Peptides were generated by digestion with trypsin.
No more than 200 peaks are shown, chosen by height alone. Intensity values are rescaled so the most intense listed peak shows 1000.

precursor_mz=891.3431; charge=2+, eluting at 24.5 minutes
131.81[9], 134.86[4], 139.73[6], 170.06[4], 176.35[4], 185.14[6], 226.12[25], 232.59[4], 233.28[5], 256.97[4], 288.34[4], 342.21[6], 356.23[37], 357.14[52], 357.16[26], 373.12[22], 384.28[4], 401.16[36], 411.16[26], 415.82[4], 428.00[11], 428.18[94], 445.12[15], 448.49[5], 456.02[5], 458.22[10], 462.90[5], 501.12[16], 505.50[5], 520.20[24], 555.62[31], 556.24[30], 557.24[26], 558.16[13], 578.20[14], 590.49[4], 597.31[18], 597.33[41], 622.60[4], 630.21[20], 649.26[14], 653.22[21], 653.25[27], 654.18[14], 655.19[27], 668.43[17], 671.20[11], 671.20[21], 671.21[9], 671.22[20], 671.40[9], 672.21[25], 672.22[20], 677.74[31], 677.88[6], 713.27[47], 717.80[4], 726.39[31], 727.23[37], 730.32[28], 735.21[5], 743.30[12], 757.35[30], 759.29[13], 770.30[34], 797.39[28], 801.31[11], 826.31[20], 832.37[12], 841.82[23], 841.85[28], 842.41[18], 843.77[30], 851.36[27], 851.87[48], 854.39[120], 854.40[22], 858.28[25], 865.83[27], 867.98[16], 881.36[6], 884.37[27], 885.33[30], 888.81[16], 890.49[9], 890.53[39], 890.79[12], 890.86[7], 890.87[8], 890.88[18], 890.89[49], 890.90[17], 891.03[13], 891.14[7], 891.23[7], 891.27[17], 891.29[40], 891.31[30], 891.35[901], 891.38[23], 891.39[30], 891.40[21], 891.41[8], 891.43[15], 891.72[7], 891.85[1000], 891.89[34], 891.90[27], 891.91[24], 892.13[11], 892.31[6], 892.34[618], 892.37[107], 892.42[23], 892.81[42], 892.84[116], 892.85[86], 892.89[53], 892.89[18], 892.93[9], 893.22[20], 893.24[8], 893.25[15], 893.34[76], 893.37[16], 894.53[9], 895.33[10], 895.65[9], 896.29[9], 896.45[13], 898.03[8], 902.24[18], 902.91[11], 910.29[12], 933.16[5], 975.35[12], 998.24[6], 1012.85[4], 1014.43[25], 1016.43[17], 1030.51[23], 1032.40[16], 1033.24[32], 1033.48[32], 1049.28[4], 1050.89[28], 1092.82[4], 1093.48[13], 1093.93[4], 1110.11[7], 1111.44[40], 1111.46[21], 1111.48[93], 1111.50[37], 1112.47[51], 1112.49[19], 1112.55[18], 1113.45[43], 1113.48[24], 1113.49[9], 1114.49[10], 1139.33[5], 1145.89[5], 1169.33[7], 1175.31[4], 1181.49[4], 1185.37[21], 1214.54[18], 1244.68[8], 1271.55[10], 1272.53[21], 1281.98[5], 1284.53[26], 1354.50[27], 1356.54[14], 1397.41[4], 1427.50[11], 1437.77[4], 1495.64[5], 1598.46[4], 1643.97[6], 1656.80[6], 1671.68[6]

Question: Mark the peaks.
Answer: 597.31 [y5], 757.35 [y6], 854.39 [y7], 1014.43 [y8], 1111.48 [y9], 556.24 [y9++], 1354.50 [y10], 713.27 [y11++], 357.14 [b3], 428.18 [b4], 671.20 [b5], 1185.37 [b9], 1093.48 [y9-H2O], 826.31 [y13-NH3++], 654.18 [b5-NH3], 910.29 [b7-H2O], 891.35 [precursor++], 373.12 [internal-PC[+57.0215]D], 501.12 [internal-Y[+79.9663]PC[+57.0215]], 558.16 [internal-NEAY[+79.9663]], 1112.49 [y9 13C]

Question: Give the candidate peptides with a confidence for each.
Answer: [+42.0106]-ANEAY[+79.9663]PC[+57.0215]PC[+57.0215]DIGHR (99%)

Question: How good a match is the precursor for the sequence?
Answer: The calculated m/z equals 891.3422; accordingly, the error equals +1.0 ppm.

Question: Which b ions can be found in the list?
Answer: b3, b4, b5 and b9.